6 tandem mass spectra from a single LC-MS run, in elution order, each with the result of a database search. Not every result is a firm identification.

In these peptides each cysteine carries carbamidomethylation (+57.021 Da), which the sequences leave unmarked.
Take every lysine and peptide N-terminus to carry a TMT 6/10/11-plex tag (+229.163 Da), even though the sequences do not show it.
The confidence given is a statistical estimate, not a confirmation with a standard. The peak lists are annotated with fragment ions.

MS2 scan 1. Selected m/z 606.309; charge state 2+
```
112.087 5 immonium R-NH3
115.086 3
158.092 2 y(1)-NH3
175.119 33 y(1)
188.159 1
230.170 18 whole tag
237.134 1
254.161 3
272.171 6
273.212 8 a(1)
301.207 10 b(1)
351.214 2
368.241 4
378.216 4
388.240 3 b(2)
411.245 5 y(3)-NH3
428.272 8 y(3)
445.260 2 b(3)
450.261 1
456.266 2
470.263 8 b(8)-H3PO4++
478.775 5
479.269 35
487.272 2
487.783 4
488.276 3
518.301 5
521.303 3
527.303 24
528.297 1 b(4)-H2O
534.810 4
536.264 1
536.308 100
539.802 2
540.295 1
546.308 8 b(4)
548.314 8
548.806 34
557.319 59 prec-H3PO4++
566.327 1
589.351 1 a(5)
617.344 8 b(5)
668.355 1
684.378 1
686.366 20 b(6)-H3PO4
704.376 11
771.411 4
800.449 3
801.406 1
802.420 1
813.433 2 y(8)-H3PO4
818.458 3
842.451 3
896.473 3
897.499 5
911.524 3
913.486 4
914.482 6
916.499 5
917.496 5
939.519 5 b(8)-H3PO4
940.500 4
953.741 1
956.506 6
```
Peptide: ASGTAS[Phospho]PRR (confidence 95%)
Monoisotopic mass: 1210.6022 Da; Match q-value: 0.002

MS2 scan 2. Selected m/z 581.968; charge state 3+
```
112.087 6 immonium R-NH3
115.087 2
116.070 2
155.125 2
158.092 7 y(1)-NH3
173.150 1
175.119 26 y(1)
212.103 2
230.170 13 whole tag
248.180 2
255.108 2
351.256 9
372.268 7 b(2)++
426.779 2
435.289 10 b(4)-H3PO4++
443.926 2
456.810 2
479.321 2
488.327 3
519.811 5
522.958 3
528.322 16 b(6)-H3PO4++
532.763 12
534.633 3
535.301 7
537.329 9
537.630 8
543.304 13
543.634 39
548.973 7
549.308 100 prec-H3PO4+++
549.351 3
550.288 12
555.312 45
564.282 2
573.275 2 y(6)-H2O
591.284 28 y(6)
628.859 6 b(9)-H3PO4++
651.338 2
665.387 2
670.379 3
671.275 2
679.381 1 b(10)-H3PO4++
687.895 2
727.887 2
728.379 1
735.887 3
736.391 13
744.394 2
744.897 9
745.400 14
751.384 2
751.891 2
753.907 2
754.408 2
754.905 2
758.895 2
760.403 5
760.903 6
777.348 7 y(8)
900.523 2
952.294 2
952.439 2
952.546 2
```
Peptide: KRGS[Phospho]ADGSGTNR (confidence 90%)
Monoisotopic mass: 1742.8831 Da; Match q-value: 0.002

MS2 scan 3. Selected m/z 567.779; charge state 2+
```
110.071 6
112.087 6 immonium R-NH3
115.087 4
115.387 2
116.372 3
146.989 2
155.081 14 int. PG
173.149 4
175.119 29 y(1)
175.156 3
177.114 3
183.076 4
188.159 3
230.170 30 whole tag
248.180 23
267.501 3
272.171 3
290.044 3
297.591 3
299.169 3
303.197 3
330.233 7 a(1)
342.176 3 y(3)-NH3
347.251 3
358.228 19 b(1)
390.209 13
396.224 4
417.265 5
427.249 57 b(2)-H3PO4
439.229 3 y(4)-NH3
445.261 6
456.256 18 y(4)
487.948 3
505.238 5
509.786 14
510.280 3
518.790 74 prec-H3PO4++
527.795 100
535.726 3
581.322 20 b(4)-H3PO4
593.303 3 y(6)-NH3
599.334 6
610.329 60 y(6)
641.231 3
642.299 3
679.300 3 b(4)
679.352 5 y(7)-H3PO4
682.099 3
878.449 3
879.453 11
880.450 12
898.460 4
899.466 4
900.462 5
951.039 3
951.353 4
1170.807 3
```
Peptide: QS[Phospho]PGPPSR (confidence 70%)

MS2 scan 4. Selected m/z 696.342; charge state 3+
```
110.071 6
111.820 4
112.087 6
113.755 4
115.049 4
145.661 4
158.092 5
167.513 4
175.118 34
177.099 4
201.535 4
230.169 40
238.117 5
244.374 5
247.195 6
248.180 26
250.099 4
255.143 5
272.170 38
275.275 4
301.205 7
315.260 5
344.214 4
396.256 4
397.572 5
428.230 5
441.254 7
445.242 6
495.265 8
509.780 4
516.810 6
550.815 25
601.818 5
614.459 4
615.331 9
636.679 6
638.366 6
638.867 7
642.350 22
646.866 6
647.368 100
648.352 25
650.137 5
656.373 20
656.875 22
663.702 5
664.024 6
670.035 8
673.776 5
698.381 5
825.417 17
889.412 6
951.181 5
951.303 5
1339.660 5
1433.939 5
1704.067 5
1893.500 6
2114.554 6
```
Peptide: unknown

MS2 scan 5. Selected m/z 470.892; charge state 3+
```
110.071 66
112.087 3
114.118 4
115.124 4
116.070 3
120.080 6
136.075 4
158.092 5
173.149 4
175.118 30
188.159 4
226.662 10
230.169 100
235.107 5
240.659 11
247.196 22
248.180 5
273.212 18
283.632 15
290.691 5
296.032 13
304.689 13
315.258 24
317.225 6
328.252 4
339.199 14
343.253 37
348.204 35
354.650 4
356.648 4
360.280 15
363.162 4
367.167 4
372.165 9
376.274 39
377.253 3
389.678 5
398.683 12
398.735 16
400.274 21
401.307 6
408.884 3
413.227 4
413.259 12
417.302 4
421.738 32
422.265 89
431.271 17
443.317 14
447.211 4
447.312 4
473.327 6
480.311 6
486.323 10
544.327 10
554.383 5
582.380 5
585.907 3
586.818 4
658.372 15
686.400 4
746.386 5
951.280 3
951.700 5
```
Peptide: not identified

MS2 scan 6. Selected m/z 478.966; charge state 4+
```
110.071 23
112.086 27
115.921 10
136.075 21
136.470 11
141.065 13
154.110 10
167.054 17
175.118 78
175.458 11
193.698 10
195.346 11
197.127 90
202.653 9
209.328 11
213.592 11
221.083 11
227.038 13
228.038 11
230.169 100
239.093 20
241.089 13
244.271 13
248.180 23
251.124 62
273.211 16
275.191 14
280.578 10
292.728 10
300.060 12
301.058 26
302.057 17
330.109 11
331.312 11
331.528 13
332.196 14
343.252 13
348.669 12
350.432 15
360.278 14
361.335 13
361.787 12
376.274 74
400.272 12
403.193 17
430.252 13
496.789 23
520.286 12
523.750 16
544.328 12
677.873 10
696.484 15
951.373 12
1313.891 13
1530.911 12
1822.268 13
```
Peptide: unassigned

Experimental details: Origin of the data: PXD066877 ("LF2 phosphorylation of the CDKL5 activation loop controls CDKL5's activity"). Sample: Chlamydomonas reinhardtii. The study asks how the kinase CDKL5 (LF5) is activated by LF2 and how its loss changes cilia in Chlamydomonas. Purified flagella from wild type and lf5 mutant cells, along with CDKL5 mutant and rescued strains, were compared by TMT-labelled proteomics and phosphoproteomics. Each run holds a TMT mix of several strains. Recorded for this sample: method: TMT 6-plex, Q Exactive Plus. Digestion protease: trypsin. For these spectra the fragmentation method was HCD.